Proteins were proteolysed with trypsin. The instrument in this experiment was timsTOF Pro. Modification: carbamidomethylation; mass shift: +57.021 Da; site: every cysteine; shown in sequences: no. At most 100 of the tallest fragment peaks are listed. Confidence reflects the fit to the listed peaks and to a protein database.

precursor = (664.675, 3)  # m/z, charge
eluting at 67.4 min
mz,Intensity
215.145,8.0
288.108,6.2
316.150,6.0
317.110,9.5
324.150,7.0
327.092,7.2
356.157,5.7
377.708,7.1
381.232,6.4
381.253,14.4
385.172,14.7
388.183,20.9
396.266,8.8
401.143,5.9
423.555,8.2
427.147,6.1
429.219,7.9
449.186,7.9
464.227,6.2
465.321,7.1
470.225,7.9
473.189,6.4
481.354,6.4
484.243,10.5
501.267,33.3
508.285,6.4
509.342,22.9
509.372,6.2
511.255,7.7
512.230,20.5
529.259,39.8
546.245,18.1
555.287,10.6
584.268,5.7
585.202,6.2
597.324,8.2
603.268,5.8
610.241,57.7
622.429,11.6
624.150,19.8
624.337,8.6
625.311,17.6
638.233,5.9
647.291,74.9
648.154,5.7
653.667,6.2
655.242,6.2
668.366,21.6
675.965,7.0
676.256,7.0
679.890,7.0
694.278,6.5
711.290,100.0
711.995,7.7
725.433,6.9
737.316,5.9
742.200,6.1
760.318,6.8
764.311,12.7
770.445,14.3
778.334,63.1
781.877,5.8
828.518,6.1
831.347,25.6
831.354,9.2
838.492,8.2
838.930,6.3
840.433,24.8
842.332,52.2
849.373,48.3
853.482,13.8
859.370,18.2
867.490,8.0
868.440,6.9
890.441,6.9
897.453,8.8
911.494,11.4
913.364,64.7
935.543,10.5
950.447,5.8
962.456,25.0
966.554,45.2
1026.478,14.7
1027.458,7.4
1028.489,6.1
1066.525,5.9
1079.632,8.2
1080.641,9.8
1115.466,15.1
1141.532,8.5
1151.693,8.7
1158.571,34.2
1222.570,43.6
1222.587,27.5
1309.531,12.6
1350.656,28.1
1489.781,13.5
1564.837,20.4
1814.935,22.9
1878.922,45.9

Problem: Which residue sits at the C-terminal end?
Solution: Arginine [R].

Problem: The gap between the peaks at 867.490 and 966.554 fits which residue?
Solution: The gap amounts to 99.064; the matching residue is valine (V) at residue mass 99.068.

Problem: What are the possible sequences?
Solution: LSDNVLKPVIAMTM[Oxidation]CQR [near certain]

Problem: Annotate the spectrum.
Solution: 316.15 is b3, 317.11 is int SDN, 501.27 is a5, 511.26 is b5-H2O, 512.23 is b5-NH3, 529.26 is b5, 546.25 is y4-CH4SO, 603.27 is y10-NH3++, 610.24 is y4, 624.34 is b6-H2O, 625.31 is b6-NH3, 647.29 is y5-CH4SO, 711.29 is y5, 770.45 is b7, 778.33 is y6-CH4SO, 838.93 is y14++, 842.33 is y6, 849.37 is y7-CH4SO, 867.49 is b8, 913.36 is y7, 962.46 is y8-CH4SO, 966.55 is b9, 1079.63 is b10, 1080.64 is b10 iso1, 1158.57 is y10-CH4SO, 1222.57 is y10, 1350.66 is y11, 1878.92 is y16

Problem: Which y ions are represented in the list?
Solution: y4, y5, y6, y7, y10, y11, y14 and y16.

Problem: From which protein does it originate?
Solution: Pentraxin family member (CRP, B5X672, Salmo salar), residues 46 to 62; the same sequence is also encoded elsewhere (other genes: 2).

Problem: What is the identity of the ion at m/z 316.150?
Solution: The peak at m/z 316.150 is the ion b3, which here means the first 3 residues (LSD), charge 1+.

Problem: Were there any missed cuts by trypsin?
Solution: Missed cleavages: none.